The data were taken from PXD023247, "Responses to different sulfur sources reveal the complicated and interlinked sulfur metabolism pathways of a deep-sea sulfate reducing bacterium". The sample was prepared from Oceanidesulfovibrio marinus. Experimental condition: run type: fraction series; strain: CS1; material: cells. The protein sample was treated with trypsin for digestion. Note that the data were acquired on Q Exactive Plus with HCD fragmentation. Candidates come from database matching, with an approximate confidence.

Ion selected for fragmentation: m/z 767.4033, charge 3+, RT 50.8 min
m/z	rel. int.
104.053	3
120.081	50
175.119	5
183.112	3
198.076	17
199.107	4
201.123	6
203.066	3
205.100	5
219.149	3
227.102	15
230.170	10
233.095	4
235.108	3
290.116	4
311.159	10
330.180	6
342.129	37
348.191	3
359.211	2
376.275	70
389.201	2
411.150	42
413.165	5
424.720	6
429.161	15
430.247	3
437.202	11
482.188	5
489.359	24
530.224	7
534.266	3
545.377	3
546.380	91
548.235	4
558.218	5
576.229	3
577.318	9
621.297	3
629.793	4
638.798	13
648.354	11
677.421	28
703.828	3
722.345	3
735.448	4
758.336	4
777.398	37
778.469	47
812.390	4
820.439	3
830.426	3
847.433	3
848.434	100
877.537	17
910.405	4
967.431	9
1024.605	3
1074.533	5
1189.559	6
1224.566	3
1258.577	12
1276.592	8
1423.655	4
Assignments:
M immonium 104.053
F immonium 120.081
int. VT-H2O 183.112
int. PQ[+0.9840]-CO 199.107
int. VT 201.123
int. DS 203.066
int. TM-CO 205.100
int. PQ[+0.9840] 227.102
cleaved tag 230.170
int. TM 233.095
int. SF 235.108
int. TMG 290.116
int. FVT-H2O 330.180
int. PQ[+0.9840]D 342.129
int. FVT 348.191
b1 359.211
y1 376.275
int. APQ[+0.9840]D 413.165
int. PQ[+0.9840]DS 429.161
b2 430.247
y2 489.359
y3 546.380
int. PQ[+0.9840]DSF 576.229
b3 577.318
b4 648.354
y4 677.421
b5 777.398
y5 778.469
a6 820.439
b6-H2O 830.426
b6 848.434
y6 877.537
y7 1024.605
b8 1074.533
b9 1189.559
b10-H2O 1258.577
b10 1276.592
b11 1423.655
Peptide call: [+229.1629]-EAFAEAPQ[+0.9840]DSFVTMGIK[+229.1629] 98%
Modified residues: a TMT 6/10/11-plex tag on the N-terminus, deamidation on Q8 and a TMT 6/10/11-plex tag on K17 | Formula: C98[13C]8H164N20[15N]2O32S | Mass error: +3.0 ppm | Protein's organism: Oceanidesulfovibrio marinus